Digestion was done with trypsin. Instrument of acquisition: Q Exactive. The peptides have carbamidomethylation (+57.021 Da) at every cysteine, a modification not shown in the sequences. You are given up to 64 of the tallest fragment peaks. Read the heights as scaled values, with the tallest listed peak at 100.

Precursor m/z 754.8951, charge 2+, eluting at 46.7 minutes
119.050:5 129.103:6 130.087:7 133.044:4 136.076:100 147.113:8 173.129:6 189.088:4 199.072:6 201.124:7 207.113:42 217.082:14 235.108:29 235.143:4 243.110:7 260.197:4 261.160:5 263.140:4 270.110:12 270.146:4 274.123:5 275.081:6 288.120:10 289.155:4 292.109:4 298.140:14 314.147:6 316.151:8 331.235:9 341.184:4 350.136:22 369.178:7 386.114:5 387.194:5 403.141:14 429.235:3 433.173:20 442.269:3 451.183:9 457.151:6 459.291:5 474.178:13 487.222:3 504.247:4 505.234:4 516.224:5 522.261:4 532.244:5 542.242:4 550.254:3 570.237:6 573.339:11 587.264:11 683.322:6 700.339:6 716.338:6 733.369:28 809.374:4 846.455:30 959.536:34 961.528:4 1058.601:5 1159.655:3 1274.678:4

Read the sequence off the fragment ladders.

The precursor ion at m/z 754.8951 carries charge 2+, so its neutral mass is 1507.776 Da.

y series, reading in from the C-terminus, initial value water plus a proton (19.018):
y1 147.113: +128.095 = K
y2 260.197: +113.084 = L/I
y3 331.235: +71.038 = A
y4 459.291: +128.056 = Q
y5 573.339: +114.048 = N
y6 733.369: +160.030 = C(+57.02)
y7 846.455: +113.086 = L/I
y8 959.536: +113.081 = L/I
y9 1058.601: +99.065 = V
y10 1159.655: +101.054 = T
y11 1274.678: +115.023 = D
Beyond the last y ion, up to the whole peptide (MH+): 234.10 = a gap that may be A + Y, or F + S, or H + P (this step gives no order)

The b series is read from the N-terminus and starts from a proton (1.007):
b2 235.108: +234.101 = a gap that may be A + Y, or F + S, or H + P (this step gives no order)
b3 350.136: +115.028 = D
b4 451.183: +101.047 = T
b5 550.254: +99.071 = V

These singly charged ions give only part of the sequence: [gap 234.101]DTVLLCNQALK. Each L may be isoleucine.

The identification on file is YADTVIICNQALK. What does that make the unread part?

- YA: calculated 234.100, observed 234.101
The whole peptide comes to 1507.770 Da, against 1507.776 measured.

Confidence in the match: confident, 99%
Annotated peaks:
| m/z | ion |
|---|---|
| 136.076 | Y immonium |
| 207.113 | a2 |
| 959.536 | y8 |
| 846.455 | y7 |
| 235.108 | b2 |
| 733.369 | y6 |
| 350.136 | b3 |
| 433.173 | b4-18 |
| 403.141 | internal CNQ |
| 298.140 | internal DTV-18 |
| 217.082 | internal DT |
| 474.178 | internal CNQA |
| 270.110 | internal ADT-18 |
| 573.339 | y5 |
| 288.120 | internal ADT |
| 331.235 | y3 |
| 451.183 | b4 |
| 316.151 | internal DTV |
| 147.113 | y1 |
| 201.124 | internal TV |
| 243.110 | internal NQ |
| 130.087 | y1-17 |
| 173.129 | internal TV-28 |
| 199.072 | internal DT-18 |
| 314.147 | internal NQA |
| 129.103 | y1-18 |
| 275.081 | internal CN |
| 716.338 | y6-17 |
| 274.123 | internal IC |
| 516.224 | internal ICNQ |
| 1058.601 | y9 |
| 532.244 | b5-18 |
| 459.291 | y4 |
| 260.197 | y2 |
| 133.044 | C(cam) immonium |
| 522.261 | a5 |
| 189.088 | internal DT-28 |
| 1274.678 | y11 |
| 429.235 | internal DTVI |
| 1159.655 | y10 |
| 442.269 | y4-17 |
| 550.254 | b5 |